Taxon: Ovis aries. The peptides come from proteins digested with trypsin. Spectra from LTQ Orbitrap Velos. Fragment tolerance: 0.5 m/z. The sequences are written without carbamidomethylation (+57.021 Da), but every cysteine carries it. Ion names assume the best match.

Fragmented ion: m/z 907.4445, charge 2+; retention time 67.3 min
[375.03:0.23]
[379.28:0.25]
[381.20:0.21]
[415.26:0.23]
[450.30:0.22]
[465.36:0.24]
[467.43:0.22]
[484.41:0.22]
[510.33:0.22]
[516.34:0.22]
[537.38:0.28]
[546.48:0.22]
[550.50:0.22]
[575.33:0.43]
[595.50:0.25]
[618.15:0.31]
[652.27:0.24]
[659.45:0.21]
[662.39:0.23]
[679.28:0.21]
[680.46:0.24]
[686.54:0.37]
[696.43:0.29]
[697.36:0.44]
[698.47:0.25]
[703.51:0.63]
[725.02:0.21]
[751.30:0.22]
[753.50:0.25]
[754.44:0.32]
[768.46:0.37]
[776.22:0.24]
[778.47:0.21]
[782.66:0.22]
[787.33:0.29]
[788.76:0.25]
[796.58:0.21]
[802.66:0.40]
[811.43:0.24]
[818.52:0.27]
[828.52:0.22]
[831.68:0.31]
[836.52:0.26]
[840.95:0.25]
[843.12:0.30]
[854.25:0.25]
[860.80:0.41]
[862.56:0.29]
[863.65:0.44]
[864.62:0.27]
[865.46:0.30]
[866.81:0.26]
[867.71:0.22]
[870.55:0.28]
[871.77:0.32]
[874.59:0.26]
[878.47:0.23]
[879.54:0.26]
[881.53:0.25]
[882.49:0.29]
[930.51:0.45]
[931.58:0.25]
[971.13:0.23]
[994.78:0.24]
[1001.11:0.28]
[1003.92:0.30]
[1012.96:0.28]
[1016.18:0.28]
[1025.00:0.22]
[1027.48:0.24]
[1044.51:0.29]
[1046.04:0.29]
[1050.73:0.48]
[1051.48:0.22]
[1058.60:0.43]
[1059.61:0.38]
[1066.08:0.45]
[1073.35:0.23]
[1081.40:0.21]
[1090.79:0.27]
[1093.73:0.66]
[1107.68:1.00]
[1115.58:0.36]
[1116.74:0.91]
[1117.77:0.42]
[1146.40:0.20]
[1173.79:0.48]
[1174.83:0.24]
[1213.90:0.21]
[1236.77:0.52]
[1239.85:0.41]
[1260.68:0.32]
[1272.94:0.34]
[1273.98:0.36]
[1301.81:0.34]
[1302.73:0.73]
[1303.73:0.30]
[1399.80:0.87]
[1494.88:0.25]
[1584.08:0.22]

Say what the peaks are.
575.33 -> y5, 703.51 -> y6, 802.66 -> y7, 1050.73 -> y9, 1107.68 -> y10, 1236.77 -> y11, 1399.80 -> y12, 415.26 -> b4, 1239.85 -> b11, 1494.88 -> y13-H2O, 1093.73 -> b10-H2O, 550.50 -> a5

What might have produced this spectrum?
VMAIYEGFTVQNEANK [0.99]

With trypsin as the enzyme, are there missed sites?
None were missed.

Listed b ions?
b4 and b11.

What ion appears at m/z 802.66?
The peak at m/z 802.66 belongs to y7, i.e. the last 7 residues (VQNEANK), charge 1+.

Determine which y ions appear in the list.
y5, y6, y7, y9, y10, y11 and y12.